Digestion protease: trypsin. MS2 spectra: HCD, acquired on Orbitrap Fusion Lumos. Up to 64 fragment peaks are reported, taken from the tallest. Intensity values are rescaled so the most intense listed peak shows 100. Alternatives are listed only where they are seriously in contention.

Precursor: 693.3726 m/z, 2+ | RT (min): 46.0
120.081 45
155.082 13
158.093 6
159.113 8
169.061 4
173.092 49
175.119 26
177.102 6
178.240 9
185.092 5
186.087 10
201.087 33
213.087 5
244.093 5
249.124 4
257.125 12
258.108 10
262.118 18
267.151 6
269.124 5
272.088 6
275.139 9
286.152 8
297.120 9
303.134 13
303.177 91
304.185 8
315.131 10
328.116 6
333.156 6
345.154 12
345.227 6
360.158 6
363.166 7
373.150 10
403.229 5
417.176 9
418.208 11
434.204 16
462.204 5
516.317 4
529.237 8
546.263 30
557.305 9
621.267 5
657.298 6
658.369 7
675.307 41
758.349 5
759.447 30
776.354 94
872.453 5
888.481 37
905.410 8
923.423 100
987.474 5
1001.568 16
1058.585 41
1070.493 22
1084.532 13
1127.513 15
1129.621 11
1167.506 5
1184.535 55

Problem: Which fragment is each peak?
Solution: 175.12 is y1, 403.23 is y3, 516.32 is y4, 888.48 is y8, 1001.57 is y9, 1058.59 is y10, 1129.62 is y11, 257.13 is b3, 158.09 is y1-NH3, 286.15 is y2-H2O

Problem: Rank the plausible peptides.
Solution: AANAGLEGSVIVER (0.99)